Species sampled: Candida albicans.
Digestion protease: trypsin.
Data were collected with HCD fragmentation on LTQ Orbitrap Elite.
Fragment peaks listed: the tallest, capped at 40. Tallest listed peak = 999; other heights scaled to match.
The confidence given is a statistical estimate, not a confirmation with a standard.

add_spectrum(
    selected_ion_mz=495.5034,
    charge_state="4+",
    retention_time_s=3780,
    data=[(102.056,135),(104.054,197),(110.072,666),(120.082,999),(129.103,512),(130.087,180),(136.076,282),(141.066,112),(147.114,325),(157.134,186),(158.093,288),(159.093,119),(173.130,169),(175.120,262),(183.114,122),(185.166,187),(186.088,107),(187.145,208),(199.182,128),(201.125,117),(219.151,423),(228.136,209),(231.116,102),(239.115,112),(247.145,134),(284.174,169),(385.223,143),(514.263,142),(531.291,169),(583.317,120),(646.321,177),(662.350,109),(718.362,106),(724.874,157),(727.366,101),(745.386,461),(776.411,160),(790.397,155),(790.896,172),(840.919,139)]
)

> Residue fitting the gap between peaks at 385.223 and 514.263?
The spacing of 129.040 matches glutamate (E), whose residue mass is 129.043.

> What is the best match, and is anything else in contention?
INATMYRPFGTNVETHK
Confidence: firm
Other candidates: n/a

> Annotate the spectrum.
120.08 is immonium F, 110.07 is immonium H, 129.10 is y1-H2O, 147.11 is y1, 158.09 is NA-CO internal, 136.08 is immonium Y, 228.14 is b2, 104.05 is immonium M, 130.09 is y1-NH3, 790.90 is y13^2 isotope, 284.17 is y2, 724.87 is y12^2, 790.40 is y13^2, 385.22 is y3, 514.26 is y4, 840.92 is y14^2, 102.06 is immonium E, 239.12 is TH internal, 186.09 is NA internal

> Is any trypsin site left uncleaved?
None present.